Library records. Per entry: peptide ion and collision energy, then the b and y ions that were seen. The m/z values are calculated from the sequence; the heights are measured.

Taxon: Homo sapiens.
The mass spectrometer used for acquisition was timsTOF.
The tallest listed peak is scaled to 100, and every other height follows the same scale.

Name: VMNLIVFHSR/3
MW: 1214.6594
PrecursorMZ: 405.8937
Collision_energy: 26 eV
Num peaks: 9
262.151 59 y2
379.719 34 y6 2+
399.210 32 y3
493.283 40 y8 2+
546.278 60 y4
645.347 100 y5
758.431 69 y6
871.515 12 y7
985.558 32 y8

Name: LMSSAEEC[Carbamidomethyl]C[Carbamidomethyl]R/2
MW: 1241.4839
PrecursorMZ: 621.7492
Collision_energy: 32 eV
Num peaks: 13
245.132 86 b2
332.164 66 b3
490.233 66 b5
495.180 45 y3
624.223 51 y4
748.318 20 b7
753.265 84 y5
824.303 80 y6
908.349 70 b8
911.335 34 y7
998.367 100 y8
1068.380 45 b9
1129.407 47 y9

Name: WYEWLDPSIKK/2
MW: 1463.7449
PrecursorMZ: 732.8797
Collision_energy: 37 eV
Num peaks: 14
275.208 60 y2
350.150 100 b2
388.292 70 y3
475.324 37 y4
479.193 92 b3
572.377 62 y5
665.272 25 b4
687.404 41 y6
778.356 15 b5
800.488 57 y7
893.383 54 b6
986.567 25 y8
1115.609 34 y9
1278.673 50 y10

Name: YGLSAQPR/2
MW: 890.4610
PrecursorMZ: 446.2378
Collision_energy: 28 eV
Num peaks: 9
221.092 12 b2
272.172 18 y2
400.230 21 y3
471.267 12 y4
492.245 12 b5
558.299 57 y5
620.304 8 b6
671.383 14 y6
728.405 100 y7

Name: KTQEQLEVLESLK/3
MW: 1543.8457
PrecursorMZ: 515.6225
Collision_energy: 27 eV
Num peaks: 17
260.197 19 y2
347.229 38 y3
358.208 42 b3
364.701 77 b6 2+
429.222 50 b7 2+
476.271 16 y4
487.251 25 b4
535.298 75 b9 2+
589.356 16 y5
615.310 63 b5
688.424 100 y6
708.883 28 y12 2+
728.394 55 b6
817.467 46 y7
857.436 29 b7
930.551 39 y8
956.505 22 b8

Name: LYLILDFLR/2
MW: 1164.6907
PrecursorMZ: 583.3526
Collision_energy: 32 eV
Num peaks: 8
277.155 26 b2
390.239 49 b3
435.271 26 y3
550.298 53 y4
663.382 100 y5
776.466 23 y6
889.551 27 y7
1052.614 20 y8